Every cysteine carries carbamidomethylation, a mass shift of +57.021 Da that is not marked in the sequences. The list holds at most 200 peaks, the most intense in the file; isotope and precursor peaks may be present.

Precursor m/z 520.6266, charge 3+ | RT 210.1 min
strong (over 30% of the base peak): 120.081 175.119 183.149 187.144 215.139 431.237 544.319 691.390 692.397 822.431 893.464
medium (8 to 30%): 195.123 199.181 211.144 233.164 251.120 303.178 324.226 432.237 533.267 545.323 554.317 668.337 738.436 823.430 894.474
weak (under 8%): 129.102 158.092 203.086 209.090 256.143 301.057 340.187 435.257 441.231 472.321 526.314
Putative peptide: TLEPILAMFIQQR
Probability correct: 0.99
Also possible: nothing close
Mass error: +2.5 ppm; Cleavages seen: 10 of 12; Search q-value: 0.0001; Neutral mass: 1558.858 Da
Fragment assignments:
ion	m/z
y4	544.319
imm(F)	120.081
y5	691.390
a2	187.144
y3	431.237
b2	215.139
y5 iso1	692.397
internal PI-CO	183.149
y1	175.119
y6	822.431
y7	893.464
y4 iso1	545.323
y6 iso1	823.430
b7	738.436
internal PI	211.144
b5	554.317
y7 iso1	894.474
y3 iso1	432.237
internal PIL	324.226
y2	303.178
y4-H2O	526.314
b4	441.231
internal LEP	340.187
y1-NH3	158.092
internal AM	203.086

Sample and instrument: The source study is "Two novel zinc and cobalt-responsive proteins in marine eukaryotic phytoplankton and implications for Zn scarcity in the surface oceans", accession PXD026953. enzyme=trypsin. The data come from Q Exactive.